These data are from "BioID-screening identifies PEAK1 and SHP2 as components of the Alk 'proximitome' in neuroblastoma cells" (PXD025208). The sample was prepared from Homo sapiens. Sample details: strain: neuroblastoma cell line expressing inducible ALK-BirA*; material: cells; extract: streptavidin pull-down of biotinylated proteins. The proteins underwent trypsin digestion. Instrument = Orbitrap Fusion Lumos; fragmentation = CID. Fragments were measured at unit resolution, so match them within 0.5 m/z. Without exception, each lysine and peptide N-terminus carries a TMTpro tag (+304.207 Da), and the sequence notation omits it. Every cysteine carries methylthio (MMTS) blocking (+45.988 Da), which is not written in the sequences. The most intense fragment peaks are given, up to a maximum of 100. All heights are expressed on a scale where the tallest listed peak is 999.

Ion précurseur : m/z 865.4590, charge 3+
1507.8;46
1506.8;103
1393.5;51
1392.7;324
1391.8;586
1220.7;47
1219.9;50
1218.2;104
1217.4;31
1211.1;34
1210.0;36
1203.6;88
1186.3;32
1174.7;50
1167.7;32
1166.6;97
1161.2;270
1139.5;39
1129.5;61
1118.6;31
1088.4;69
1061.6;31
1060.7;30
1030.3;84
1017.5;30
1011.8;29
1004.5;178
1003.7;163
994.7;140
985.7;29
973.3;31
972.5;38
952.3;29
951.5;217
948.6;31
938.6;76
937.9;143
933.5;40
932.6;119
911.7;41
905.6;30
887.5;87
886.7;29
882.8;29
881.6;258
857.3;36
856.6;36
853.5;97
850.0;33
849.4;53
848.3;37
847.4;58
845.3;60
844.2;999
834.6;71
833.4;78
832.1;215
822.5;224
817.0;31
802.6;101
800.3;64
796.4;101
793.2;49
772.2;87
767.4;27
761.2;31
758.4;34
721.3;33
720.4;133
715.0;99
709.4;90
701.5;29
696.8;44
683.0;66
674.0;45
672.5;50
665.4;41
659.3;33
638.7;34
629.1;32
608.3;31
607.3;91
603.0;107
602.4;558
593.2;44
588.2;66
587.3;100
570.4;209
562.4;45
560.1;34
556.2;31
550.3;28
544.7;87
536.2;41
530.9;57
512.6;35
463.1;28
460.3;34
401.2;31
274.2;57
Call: ASVM[Oxidation]LEHDPQYAVILAFDVR
Assignment confidence: 0.99
Monoisotopic mass: 2593.3535 Da
Error: +0.6 ppm
Share of listed intensity explained: 49%
From protein: Eukaryotic translation initiation factor 5B (EIF5B, O60841)
Protein positions: 1021-1040
Neutral mass: 2593.355 Da
Order taken from the database: A1-V3, L5-E6, P9-Q10, F17-D18, V19-R20
Interpreted peaks:
- y12, 1391.8
- b8^2, 602.4
- y12 isotope, 1392.7
- b18^2, 1161.2
- b13^2, 881.6
- b5 or y14^2, 822.5
- b6, 951.5
- b12^2, 832.1
- y9, 1003.7
- b14^2, 937.9
- b15^2, 994.7
- y6, 720.4
- y8, 932.6
- y13, 1506.8
- b11^2, 796.4
- b10^2, 715.0
- y10, 1166.6
- y5, 607.3
- b4, 709.4
- b8, 1203.6
- b7^2, 544.7
- b16^2, 1030.3
- y2, 274.2
- y13 isotope, 1507.8
- b3, 562.4
- y6 isotope, 721.3
- y10 isotope, 1167.7
- y5 isotope, 608.3
- b6 isotope, 952.3